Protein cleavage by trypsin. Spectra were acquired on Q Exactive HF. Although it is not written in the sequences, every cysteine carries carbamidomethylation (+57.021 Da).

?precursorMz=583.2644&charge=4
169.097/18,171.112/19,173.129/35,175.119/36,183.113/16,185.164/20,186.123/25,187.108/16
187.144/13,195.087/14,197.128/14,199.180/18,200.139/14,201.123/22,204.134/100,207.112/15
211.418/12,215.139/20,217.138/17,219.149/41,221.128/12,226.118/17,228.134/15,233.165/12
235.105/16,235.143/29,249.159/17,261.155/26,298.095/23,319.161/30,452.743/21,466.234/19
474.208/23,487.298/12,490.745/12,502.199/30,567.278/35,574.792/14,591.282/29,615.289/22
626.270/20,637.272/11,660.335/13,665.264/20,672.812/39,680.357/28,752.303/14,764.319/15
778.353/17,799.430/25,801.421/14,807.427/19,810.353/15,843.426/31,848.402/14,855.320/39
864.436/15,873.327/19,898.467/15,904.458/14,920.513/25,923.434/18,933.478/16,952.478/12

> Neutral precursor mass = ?
Multiplying (m/z − 1.00728) by 4 gives a neutral mass of 2329.028 Da.

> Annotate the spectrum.
y2 204.134; y3 319.161; y4 466.234; y5 567.278; y6 680.357; y7 843.426; y8^2 490.745; y11^2 591.282; y12^2 672.812; b2 171.112; b6 626.270; b8 873.327; y2-H2O 186.123; y2-NH3 187.108; b8-H2O 855.320

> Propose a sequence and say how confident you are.
  AVCHGTCSIYGSGHYITFDGK	0.99